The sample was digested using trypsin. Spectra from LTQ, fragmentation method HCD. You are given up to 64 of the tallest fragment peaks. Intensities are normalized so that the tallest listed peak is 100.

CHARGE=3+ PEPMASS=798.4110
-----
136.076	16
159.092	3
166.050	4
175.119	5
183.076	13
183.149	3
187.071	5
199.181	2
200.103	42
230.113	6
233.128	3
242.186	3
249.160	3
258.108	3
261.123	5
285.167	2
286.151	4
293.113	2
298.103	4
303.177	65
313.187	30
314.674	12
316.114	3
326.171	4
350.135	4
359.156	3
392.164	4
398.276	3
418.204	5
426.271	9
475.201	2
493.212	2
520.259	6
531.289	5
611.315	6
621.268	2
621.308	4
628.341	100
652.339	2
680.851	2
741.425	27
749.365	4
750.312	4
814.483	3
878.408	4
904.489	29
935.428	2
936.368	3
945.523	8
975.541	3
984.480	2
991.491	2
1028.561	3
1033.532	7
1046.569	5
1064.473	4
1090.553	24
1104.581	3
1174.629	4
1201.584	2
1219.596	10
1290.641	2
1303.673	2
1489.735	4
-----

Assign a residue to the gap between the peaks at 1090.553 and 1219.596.
Observed 129.043, residue mass 129.043, matched to glutamate (E).

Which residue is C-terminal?
Residue: arginine (R).

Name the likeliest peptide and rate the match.
AQLIKPYMTQEGEYLPLDQR
Est. probability: 0.99

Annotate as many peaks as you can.
m/z 136.076: imm. Y
m/z 175.119: y1
m/z 183.076: b2-17
m/z 187.071: int(EG)
m/z 200.103: b2
m/z 230.113: int(TQ)
m/z 233.128: int(PY-28)
m/z 242.186: int(IK)
m/z 258.108: int(QE)
m/z 261.123: int(PY)
m/z 285.167: y2-18
m/z 286.151: y2-17
m/z 293.113: int(EY)
m/z 298.103: int(EGE-18)
m/z 303.177: y2
m/z 313.187: b3
m/z 314.674: y5^2
m/z 316.114: int(EGE)
m/z 326.171: int(PLD)
m/z 350.135: int(GEY)
m/z 359.156: int(TQE)
m/z 392.164: int(PYM)
m/z 398.276: a4
m/z 418.204: y3
m/z 426.271: b4
m/z 493.212: int(PYMT)
m/z 520.259: int(KPYM)
m/z 531.289: y4
m/z 611.315: y5-17
m/z 621.268: int(PYMTQ)
m/z 628.341: y5
m/z 652.339: b11^2
m/z 680.851: b12^2
m/z 741.425: y6
m/z 750.312: int(PYMTQE)
m/z 814.483: b7
m/z 904.489: y7
m/z 945.523: b8
m/z 984.480: y16^2
m/z 1028.561: b9-18
m/z 1033.532: y8
m/z 1046.569: b9
m/z 1090.553: y9
m/z 1174.629: b10
m/z 1201.584: y10-18
m/z 1219.596: y10
m/z 1303.673: b11
m/z 1489.735: b13

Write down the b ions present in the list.
b2, b3, b4, b7, b8, b9, b10, b11, b12 and b13.

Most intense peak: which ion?
m/z 628.341 is identified as y5, representing the last 5 residues (PLDQR), charge 1+.

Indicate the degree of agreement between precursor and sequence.
By calculation the m/z is 798.4105, which means an error of +0.6 ppm.